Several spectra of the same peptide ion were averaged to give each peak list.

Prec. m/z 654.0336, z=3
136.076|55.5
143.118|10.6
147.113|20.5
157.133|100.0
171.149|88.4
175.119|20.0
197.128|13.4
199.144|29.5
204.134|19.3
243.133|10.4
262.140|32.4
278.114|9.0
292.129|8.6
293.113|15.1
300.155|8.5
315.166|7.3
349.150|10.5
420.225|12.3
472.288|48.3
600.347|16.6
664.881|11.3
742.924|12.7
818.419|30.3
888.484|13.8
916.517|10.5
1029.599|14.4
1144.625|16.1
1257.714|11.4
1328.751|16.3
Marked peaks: 136.08 imm(Y), 147.11 y1, 157.13 a2, 204.13 y2, 278.11 internal GYG, 292.13 internal AGY, 300.16 internal ALD, 315.17 y3-NH3, 349.15 internal AGYG, 664.88 y12(2+), 742.92 y14(2+), 888.48 y17(2+), 916.52 y8, 1029.60 y9, 1144.63 y10, 1257.71 y11, 1328.75 y12
Rank 1: AIAGYGVALDLTLRDVQGK
Certainty: 99%
PTMs: none
Theoretical neutral mass: 1959.0789 Da
Matched intensity: 51%
Backbone bonds with an ion: 9 of 18
From protein: Oxaloacetate tautomerase YcgM (ycgM, P76004)
Taxon: Escherichia coli
Residues the ladder does not order: A1-I2, A3-Y5, G6-V7, T12-Q17

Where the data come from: Sample source (organism): Escherichia coli. Acquired with HCD fragmentation.